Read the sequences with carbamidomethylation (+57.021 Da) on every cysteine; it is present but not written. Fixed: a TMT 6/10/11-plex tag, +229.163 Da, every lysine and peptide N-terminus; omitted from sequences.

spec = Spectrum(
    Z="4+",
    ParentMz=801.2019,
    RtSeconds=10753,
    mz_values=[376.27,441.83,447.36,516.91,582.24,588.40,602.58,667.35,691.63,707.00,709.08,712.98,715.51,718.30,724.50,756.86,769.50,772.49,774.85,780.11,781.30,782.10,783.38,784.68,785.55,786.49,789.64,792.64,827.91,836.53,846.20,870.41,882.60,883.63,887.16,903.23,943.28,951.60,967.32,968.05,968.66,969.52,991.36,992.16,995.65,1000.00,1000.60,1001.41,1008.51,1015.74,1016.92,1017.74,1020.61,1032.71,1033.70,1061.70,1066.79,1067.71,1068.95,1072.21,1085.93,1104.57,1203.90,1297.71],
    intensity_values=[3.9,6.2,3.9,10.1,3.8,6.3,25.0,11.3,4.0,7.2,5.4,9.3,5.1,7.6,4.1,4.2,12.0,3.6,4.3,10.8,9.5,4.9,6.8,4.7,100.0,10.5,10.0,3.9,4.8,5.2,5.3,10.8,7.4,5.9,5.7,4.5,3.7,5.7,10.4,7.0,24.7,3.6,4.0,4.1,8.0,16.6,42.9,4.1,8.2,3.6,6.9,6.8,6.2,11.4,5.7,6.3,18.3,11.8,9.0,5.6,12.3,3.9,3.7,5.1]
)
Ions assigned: 376.27 y1 +K | 447.36 y2 +A | 836.53 y5 +NQM(+15.99) | 1032.71 y7 +PV | 516.91 y7²⁺ | 951.60 y14²⁺ | 1000.00 y15²⁺ +P | 667.35 y15³⁺ | 712.98 y16³⁺ +H | 769.50 b5 | 882.60 b6 +L | 995.65 b7 +L | 1066.79 b8 +A | 1203.90 b9 +H | 602.58 b9²⁺ | 846.20 b13²⁺ | 1085.93 b17²⁺ | 789.64 b19³⁺ +PV | 870.41 y13²⁺ or b21³⁺ | 1033.70 y7 M+1 | 1067.71 b8 M+1
Shortlist:
1. ISIPELLAHPYVQIQTHPVNQM(+15.99)AK [99%]
PTMs: oxidation on M22 | Chemical formula: C140[13C]8H239N35[15N]2O39S | Matched intensity: 34% | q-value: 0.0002 | From protein: Dual specificity protein kinase TTK (TTK, P33981) | Neutral mass: 3200.778 Da | Order not fixed by the main ion series: I1-E5, Y11-Q13, I14-H17, P18-V19, N20-M22

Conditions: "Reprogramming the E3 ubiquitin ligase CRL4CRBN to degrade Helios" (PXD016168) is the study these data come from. Sample: Homo sapiens. Conditions of this sample: run type: fraction series; strain: Jurkat; material: cells; health: T-cell acute lymphoblastic leukemia cell line; time: 4 hours; tmt channels: vehicle (DMSO) x3, ALV1 1 µM, ALV2 1 µM; fraction: 23. Peptides were produced with trypsin as the protease. Instrument: Orbitrap Fusion Lumos; fragmentation: CID. Fragment masses are of low resolution, good to about 0.5 m/z.